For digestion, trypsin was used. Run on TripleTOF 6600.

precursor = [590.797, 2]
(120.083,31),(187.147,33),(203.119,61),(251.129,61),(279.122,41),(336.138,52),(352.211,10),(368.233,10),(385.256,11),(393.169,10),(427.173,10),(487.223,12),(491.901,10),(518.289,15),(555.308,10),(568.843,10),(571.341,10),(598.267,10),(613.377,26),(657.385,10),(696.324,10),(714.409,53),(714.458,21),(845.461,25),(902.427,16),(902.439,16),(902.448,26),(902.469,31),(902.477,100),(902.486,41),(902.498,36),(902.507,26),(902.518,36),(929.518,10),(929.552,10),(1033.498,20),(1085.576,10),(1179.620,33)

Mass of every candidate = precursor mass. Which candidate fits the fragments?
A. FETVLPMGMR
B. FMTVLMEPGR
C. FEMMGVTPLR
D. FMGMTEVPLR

D, namely FMGMTEVPLR.

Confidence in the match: 0.99
Fragment matches: 120.083 (imm. F) | 336.138 (b3+) | 368.233 (y3-NH3+) | 385.256 (y3+) | 613.377 (y5+) | 714.409 (y6+) | 845.461 (y7+) | 902.477 (y8+) | 1033.498 (y9+)